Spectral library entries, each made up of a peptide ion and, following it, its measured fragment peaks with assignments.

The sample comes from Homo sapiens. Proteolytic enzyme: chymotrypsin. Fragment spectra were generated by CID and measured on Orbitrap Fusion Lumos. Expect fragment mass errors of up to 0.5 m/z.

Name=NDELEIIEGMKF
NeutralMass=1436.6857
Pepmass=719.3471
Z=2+
# mz, norm. int., Ion
294.28, 33, y2
359.23, 17, b3
446.33, 14, 
472.30, 15, b4
482.36, 20, y4
552.40, 12, 
559.40, 34, 
560.38, 11, 
570.37, 15, 
588.39, 19, 
601.31, 28, b5
602.33, 12, b5 13C
611.40, 31, y5
612.44, 11, y5 13C
636.87, 25, 
637.63, 28, 
652.54, 11, 
653.69, 26, 
654.68, 23, 
659.71, 14, 
669.51, 12, 
672.46, 20, 
673.49, 16, 
675.44, 12, 
682.49, 16, 
683.44, 23, 
686.52, 12, 
696.40, 21, b6-H2O
697.39, 26, b6-NH3
700.48, 34, 
701.41, 61, 
702.37, 20, 
706.53, 13, 
707.70, 14, 
708.41, 11, 
710.05, 32, p-H2O(2+)
711.04, 15, 
724.46, 16, y6
810.50, 12, b7-NH3
811.44, 12, 
827.47, 43, b7
828.51, 22, b7 13C
837.52, 24, y7
838.51, 14, y7 13C
840.43, 11, 
899.32, 17, 
900.21, 17, 
903.25, 14, 
904.08, 12, 
938.64, 12, 
949.31, 10, 
956.47, 26, b8
957.49, 13, b8 13C
966.53, 26, y8
967.54, 11, y8 13C
988.74, 29, 
1012.87, 11, 
1013.66, 22, b9
1079.62, 14, y9
1144.56, 100, b10
1145.52, 65, b10 13C
1146.53, 14, 
1272.66, 18, b11
1273.65, 16, b11 13C
$$$$
Certainty: confident, 99%

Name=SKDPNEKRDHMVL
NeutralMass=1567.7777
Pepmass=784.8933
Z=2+
# mz, norm. int., Ion
269.36, 2, 
313.42, 2, 
331.43, 10, b3
350.39, 2, 
368.38, 1, 
496.35, 3, 
499.54, 8, y4
500.57, 2, y4 13C
505.26, 9, 
540.44, 2, 
545.87, 6, 
554.73, 23, 
563.54, 3, 
602.54, 2, 
604.76, 5, 
611.63, 23, 
620.29, 100, y10(2+)
652.42, 2, 
653.49, 2, 
661.41, 7, 
668.75, 5, 
669.83, 10, 
670.43, 13, 
671.41, 6, b6
672.55, 2, b6 13C
677.43, 8, y11(2+)
678.13, 8, 
701.67, 1, 
705.45, 2, 
706.14, 1, 
710.71, 9, 
711.58, 3, 
719.46, 25, b12(2+)
720.14, 26, 
728.46, 3, 
729.10, 3, 
740.47, 5, 
741.58, 2, 
766.62, 2, 
767.56, 4, 
770.51, 3, y6
775.91, 2, p-H2O(2+)
776.61, 4, 
799.52, 2, b7
877.54, 2, 
898.62, 10, y7
899.60, 4, y7 13C
955.59, 1, b8
1008.58, 4, 
1009.59, 2, 
1027.66, 2, 
1070.65, 16, b9
1071.62, 8, b9 13C
1072.62, 1, 
1107.62, 6, 
1108.61, 3, 
1207.67, 1, b10
1220.75, 3, y10-H2O
1221.74, 3, y10-NH3
1222.69, 2, y10-NH3 13C
1238.77, 23, y10
1239.68, 15, y10 13C
1240.72, 4, 
1353.78, 2, 
$$$$
Certainty: confident, 99%

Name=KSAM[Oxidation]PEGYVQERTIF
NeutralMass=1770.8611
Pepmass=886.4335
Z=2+
# mz, norm. int., Ion
370.24, 6, 
434.32, 1, 
536.40, 4, y4
596.35, 2, 
660.48, 4, b6
665.44, 3, y5
669.95, 2, y11(2+)
670.59, 1, 
696.91, 2, 
697.60, 1, 
708.00, 1, 
715.56, 1, 
740.07, 2, 
743.83, 1, 
747.51, 3, b13(2+)
749.77, 1, 
757.93, 2, 
758.55, 1, 
763.09, 3, 
772.15, 12, 
773.10, 2, 
781.25, 2, 
782.22, 2, 
790.20, 6, 
791.16, 1, 
793.44, 4, y6
794.75, 3, 
795.56, 4, 
803.92, 11, b14(2+)
804.56, 10, 
813.16, 2, 
816.46, 1, 
822.58, 3, y14(2+)
845.76, 10, 
846.56, 2, 
853.71, 1, 
854.51, 100, 
855.14, 88, 
868.72, 2, 
869.57, 1, 
877.69, 11, p-H2O(2+)
878.58, 2, 
892.53, 4, y7
893.50, 1, y7 13C
915.51, 1, 
979.48, 2, b9
1055.59, 2, 
1107.66, 1, 
1112.60, 11, y9
1113.60, 5, y9 13C
1173.60, 2, 
1236.62, 2, b11
1237.72, 1, b11 13C
1338.71, 28, y11
1339.70, 17, y11 13C
1340.73, 3, 
1421.76, 1, 
1485.74, 1, 
1492.85, 1, 
1556.81, 1, 
1579.80, 2, 
1580.84, 2, 
1643.81, 2, 
1644.86, 2, 
$$$$
Certainty: confident, 99%

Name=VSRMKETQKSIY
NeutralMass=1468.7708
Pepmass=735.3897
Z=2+
# mz, norm. int., Ion
343.28, 4, b3
371.27, 4, 
504.35, 5, 
510.33, 7, y4
521.31, 7, 
527.38, 4, 
536.24, 11, 
537.24, 4, 
544.88, 54, b9(2+)
545.51, 27, 
553.35, 12, 
554.36, 13, 
570.42, 32, 
571.12, 22, 
572.26, 6, 
579.49, 7, 
580.21, 4, 
586.40, 5, 
588.51, 39, b10(2+)
589.54, 4, 
602.41, 16, b5
603.35, 8, b5 13C
614.15, 4, 
618.55, 4, 
620.29, 4, y5-H2O
621.41, 6, y5-NH3
622.48, 8, 
627.13, 17, 
628.03, 6, 
631.16, 19, 
635.84, 21, 
636.59, 27, 
644.93, 100, b11(2+)
645.55, 78, 
653.91, 5, 
670.46, 8, 
671.42, 8, 
672.47, 4, 
686.23, 4, 
687.39, 4, 
691.42, 10, 
692.33, 4, 
699.34, 8, 
700.39, 11, 
701.43, 4, 
702.56, 6, 
703.54, 5, 
705.27, 4, 
713.38, 11, b6-H2O
714.17, 10, 
716.45, 15, 
717.40, 68, 
718.36, 48, 
719.49, 10, 
721.34, 9, y6-H2O
725.68, 9, 
726.64, 46, p-H2O(2+)
727.54, 8, 
832.58, 4, b7
960.55, 17, b8
961.58, 8, b8 13C
1088.67, 12, b9
1089.71, 6, b9 13C
1160.66, 4, 
$$$$
Certainty: confident, 99%

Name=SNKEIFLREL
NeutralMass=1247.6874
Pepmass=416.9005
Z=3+
# mz, norm. int., Ion
233.63, 7, 
243.50, 5, 
261.61, 5, 
265.95, 9, y4(2+)
266.63, 8, 
273.23, 47, 
287.12, 21, b5(2+)
304.53, 9, 
323.94, 4, 
329.28, 5, 
330.56, 5, 
338.07, 14, 
339.75, 76, 
342.65, 4, 
346.69, 86, 
351.33, 8, 
352.15, 11, 
360.66, 50, b6(2+)
366.05, 3, 
371.41, 3, 
373.43, 4, 
380.33, 3, 
381.40, 3, 
390.48, 3, 
394.54, 5, 
396.19, 6, 
398.37, 11, 
399.40, 18, 
400.36, 15, 
401.83, 8, 
403.12, 19, 
405.38, 4, 
407.64, 7, 
408.49, 7, 
459.36, 13, b4
460.47, 4, 
485.57, 4, 
486.40, 6, 
495.15, 23, b8(2+)
512.54, 3, 
524.73, 25, y8(2+)
530.45, 100, y4
531.39, 28, y4 13C
532.44, 6, 
534.57, 3, 
551.17, 9, 
552.28, 3, 
554.35, 4, b5-H2O
555.36, 5, 
559.71, 37, b9(2+)
572.36, 42, b5
573.36, 14, b5 13C
574.36, 3, 
581.61, 6, 
606.35, 11, 
607.35, 3, 
663.39, 11, 
664.39, 5, 
677.43, 36, y5
678.40, 14, y5 13C
679.37, 4, 
719.41, 14, b6
720.39, 5, b6 13C
734.41, 4, 
$$$$
Certainty: confident, 99%